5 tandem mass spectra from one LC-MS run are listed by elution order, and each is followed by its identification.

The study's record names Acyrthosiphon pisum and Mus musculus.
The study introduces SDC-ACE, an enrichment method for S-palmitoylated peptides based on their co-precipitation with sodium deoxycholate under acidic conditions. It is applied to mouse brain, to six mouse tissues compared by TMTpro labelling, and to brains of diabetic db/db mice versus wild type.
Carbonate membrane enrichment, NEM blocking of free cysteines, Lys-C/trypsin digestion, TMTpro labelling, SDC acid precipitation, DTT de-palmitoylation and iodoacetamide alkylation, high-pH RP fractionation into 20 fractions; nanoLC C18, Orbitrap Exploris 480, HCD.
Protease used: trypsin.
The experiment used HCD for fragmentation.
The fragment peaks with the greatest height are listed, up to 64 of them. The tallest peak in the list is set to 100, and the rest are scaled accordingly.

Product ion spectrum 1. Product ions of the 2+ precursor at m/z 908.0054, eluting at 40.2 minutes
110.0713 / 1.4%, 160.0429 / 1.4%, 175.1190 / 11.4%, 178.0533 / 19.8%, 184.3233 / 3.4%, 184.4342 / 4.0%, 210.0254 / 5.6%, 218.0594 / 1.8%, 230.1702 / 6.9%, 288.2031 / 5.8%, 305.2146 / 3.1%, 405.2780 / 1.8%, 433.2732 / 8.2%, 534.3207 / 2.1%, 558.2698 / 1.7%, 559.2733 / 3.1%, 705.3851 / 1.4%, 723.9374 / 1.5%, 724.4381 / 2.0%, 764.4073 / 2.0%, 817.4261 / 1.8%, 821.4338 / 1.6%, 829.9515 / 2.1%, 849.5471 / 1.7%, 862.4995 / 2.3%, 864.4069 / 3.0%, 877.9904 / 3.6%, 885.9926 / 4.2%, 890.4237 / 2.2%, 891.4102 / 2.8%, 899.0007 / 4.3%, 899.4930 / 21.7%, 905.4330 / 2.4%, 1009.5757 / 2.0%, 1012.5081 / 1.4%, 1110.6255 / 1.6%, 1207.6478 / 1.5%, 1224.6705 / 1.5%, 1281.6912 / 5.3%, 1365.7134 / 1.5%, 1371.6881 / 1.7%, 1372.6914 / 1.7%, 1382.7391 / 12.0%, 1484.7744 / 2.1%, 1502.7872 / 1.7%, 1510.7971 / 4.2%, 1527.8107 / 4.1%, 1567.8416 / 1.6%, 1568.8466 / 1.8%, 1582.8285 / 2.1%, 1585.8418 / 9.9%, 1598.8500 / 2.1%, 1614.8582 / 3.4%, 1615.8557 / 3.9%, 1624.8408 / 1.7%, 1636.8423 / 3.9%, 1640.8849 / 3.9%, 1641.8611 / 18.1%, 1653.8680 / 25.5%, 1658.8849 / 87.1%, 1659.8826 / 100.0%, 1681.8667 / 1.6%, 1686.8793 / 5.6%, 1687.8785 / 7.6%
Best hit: [TMTpro]-QTGNTC[Carbamidomethyl]K[TMTpro]ELR
Match probability: 0.99
Theoretical neutral mass: 1813.9966 Da
Precursor error: -0.2 ppm
Fragment ions: 175.1190 is y1 | 288.2031 is y2 | 305.2146 is cleaved tag | 405.2780 is a1 | 433.2732 is b1 | 534.3207 is b2 | 705.3851 is b4 | 764.4073 is b8(2+) | 849.5471 is y4 | 899.0007 is precursor-H2O(2+) | 899.4930 is precursor-NH3(2+) | 1009.5757 is y5 | 1110.6255 is y6 | 1207.6478 is y7-NH3 | 1224.6705 is y7 | 1281.6912 is y8 | 1365.7134 is y9-NH3 | 1382.7391 is y9 | 1527.8107 is b8 | 1640.8849 is b9

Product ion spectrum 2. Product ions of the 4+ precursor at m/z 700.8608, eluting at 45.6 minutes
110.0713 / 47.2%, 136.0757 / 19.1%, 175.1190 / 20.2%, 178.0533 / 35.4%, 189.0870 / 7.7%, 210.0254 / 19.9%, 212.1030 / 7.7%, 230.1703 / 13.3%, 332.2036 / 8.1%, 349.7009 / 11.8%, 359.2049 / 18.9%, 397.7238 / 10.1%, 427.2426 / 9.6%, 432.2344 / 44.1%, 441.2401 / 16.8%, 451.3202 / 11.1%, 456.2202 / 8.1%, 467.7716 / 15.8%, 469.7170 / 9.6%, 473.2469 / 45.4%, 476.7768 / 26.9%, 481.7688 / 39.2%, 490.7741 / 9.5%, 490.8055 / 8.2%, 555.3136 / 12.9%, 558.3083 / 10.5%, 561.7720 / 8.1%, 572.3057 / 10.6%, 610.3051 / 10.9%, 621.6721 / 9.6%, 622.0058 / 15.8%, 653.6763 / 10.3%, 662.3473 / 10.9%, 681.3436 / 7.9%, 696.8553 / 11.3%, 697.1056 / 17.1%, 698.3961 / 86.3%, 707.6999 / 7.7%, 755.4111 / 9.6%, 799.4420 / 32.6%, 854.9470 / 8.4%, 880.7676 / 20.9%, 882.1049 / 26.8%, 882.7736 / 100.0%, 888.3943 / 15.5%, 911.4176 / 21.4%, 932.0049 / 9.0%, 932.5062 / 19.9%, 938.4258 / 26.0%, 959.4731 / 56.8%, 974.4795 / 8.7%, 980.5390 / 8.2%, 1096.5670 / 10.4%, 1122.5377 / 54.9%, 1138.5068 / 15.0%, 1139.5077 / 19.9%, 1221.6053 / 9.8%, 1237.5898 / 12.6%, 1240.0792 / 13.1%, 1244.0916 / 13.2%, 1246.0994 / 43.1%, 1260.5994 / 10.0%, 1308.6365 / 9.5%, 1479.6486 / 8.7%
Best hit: [TMTpro]-NK[TMTpro]EWRPQDAEPC[Carbamidomethyl]AHPNSR
Match probability: 0.90
Theoretical neutral mass: 2799.4120 Da
Precursor error: +0.7 ppm
Fragment ions: 110.0713 is immonium H | 175.1190 is y1 | 456.2202 is y4-NH3 | 469.7170 is y8(2+) | 473.2469 is y4 | 490.8055 is b3(2+) | 610.3051 is y5 | 621.6721 is b10(3+) | 622.0058 is b10(3+)+i | 681.3436 is y6 | 932.0049 is b10(2+) | 932.5062 is b10(2+)+i | 938.4258 is y8 | 980.5390 is b11(2+) | 1138.5068 is y10 | 1139.5077 is y10+i

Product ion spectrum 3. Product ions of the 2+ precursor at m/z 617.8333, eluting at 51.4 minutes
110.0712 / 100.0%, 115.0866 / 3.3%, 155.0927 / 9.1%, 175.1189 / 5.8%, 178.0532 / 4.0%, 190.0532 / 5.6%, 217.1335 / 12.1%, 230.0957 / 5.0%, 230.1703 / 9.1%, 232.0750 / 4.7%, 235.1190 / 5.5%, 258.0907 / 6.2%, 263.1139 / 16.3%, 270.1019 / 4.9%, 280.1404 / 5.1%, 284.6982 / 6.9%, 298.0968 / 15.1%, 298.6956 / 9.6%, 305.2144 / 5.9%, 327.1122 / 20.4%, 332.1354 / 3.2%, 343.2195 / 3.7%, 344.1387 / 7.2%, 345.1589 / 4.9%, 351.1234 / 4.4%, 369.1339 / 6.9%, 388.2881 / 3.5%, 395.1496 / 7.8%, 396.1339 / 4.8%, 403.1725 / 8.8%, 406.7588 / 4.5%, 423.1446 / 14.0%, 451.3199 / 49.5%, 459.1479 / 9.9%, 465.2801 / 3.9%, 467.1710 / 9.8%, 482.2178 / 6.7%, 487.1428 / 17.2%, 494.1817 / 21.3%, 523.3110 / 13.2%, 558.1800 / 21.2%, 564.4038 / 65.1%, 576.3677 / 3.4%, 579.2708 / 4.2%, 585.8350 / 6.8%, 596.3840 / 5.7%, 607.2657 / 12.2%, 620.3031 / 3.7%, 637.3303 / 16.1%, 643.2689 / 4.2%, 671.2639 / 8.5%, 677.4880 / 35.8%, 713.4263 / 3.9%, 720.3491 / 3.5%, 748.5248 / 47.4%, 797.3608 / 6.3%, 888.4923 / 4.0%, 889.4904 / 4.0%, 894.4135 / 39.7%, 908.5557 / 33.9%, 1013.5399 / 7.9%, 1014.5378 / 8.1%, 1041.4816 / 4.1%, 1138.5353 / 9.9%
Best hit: [Acetyl]-M[Oxidation]HC[Carbamidomethyl]AILK[TMTpro]
Match probability: 0.99
Theoretical neutral mass: 1233.6534 Da
Precursor error: -1.1 ppm
Fragment ions: 110.0712 is immonium H | 190.0532 is b1 | 232.0750 is internal-C[Carbamidomethyl]A | 263.1139 is b2-CH4SO | 270.1019 is internal-HC[Carbamidomethyl]-CO | 298.0968 is internal-HC[Carbamidomethyl] | 305.2144 is cleaved tag | 327.1122 is b2 | 345.1589 is internal-C[Carbamidomethyl]AI | 369.1339 is internal-HC[Carbamidomethyl]A | 423.1446 is b3-CH4SO | 451.3199 is y1 | 459.1479 is a3 | 482.2178 is internal-HC[Carbamidomethyl]AI | 487.1428 is b3 | 494.1817 is b4-CH4SO | 523.3110 is y6(2+) | 558.1800 is b4 | 564.4038 is y2 | 585.8350 is precursor-CH4SO(2+) | 607.2657 is b5-CH4SO | 643.2689 is a5 | 671.2639 is b5 | 677.4880 is y3 | 720.3491 is b6-CH4SO | 748.5248 is y4 | 908.5557 is y5

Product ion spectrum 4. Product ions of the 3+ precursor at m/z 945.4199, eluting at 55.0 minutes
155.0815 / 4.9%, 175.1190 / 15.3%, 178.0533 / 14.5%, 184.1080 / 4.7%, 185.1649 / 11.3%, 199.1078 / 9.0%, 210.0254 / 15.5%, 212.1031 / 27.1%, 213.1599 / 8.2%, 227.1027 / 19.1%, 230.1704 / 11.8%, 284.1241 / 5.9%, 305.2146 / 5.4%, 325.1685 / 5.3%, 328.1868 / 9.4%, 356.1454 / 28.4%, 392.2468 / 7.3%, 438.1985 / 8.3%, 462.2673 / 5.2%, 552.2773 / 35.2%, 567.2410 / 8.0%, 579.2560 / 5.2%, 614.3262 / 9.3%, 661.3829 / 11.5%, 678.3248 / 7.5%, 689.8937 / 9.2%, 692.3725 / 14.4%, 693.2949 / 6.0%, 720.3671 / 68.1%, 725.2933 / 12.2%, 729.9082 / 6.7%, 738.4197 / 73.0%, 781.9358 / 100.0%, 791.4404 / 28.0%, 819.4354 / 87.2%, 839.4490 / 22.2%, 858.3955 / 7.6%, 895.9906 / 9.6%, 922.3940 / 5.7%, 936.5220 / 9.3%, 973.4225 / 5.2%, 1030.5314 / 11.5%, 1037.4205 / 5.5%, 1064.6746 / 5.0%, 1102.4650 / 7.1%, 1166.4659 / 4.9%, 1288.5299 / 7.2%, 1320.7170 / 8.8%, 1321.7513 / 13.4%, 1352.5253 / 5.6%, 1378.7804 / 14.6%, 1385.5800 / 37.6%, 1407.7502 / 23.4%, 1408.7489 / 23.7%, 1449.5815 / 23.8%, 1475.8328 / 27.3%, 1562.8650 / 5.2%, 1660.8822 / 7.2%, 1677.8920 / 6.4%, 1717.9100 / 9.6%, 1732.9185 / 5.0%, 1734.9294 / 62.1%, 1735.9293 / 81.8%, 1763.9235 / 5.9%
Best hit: [TMTpro]-SC[Carbamidomethyl]PAVPNPEEPGEEDEDVQM[Oxidation]ER
Match probability: 0.99
Theoretical neutral mass: 2833.2343 Da
Precursor error: +1.3 ppm
Fragment ions: 175.1190 is y1 | 284.1241 is internal-EPG | 305.2146 is cleaved tag | 356.1454 is internal-PEE | 392.2468 is b1 | 438.1985 is internal-PNPE | 552.2773 is b2 | 567.2410 is internal-PNPEE | 579.2560 is y4 | 614.3262 is y5-CH4SO | 678.3248 is y5 | 692.3725 is a4 | 693.2949 is y12-CH4SO(2+) | 720.3671 is b4 | 725.2933 is y12(2+) | 791.4404 is a5 | 819.4354 is b5 | 858.3955 is y7-CH4SO | 922.3940 is y7 | 973.4225 is y8-CH4SO | 1030.5314 is b7 | 1037.4205 is y8 | 1102.4650 is y9-CH4SO | 1166.4659 is y9 | 1288.5299 is y11-CH4SO | 1352.5253 is y11 | 1385.5800 is y12-CH4SO | 1449.5815 is y12

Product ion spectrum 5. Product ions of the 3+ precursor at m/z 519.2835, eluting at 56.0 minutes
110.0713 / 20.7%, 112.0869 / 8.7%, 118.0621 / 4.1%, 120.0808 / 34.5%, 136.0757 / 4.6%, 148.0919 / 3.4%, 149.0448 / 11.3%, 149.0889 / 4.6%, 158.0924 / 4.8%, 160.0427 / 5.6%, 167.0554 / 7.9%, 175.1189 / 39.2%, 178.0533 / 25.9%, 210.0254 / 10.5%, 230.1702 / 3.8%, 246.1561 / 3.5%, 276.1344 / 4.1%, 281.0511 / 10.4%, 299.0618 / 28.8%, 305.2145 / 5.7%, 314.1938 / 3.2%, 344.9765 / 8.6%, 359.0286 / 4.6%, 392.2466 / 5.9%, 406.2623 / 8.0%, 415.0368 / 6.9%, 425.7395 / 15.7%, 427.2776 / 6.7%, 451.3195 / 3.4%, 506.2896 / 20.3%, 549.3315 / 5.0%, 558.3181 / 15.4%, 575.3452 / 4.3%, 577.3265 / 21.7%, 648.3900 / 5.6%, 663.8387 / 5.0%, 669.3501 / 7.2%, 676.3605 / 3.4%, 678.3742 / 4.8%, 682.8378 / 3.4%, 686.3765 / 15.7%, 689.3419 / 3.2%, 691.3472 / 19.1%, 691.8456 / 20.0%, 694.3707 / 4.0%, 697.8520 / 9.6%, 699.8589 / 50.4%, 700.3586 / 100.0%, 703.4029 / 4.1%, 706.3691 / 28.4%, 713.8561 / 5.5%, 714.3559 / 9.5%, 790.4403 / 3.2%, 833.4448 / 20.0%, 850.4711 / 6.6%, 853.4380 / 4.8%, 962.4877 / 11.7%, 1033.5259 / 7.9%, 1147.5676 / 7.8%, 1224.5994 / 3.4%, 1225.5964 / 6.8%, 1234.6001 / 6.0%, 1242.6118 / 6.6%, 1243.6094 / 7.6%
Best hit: [TMTpro]-SGQEFLVSSAAR
Match probability: 0.95
Theoretical neutral mass: 1554.8327 Da
Precursor error: -2.6 ppm
Fragment ions: 112.0869 is immonium R-NH3 | 120.0808 is immonium F | 158.0924 is y1-NH3 | 175.1189 is y1 | 246.1561 is y2 | 305.2145 is cleaved tag | 392.2466 is b1 | 425.7395 is y8(2+) | 549.3315 is a3 | 577.3265 is b3 | 678.3742 is a4 | 686.3765 is y7-NH3 | 689.3419 is b4-NH3 | 703.4029 is y7 | 706.3691 is b4 | 833.4448 is y8-NH3 | 850.4711 is y8 | 853.4380 is b5 | 962.4877 is y9-NH3 | 1147.5676 is y11-NH3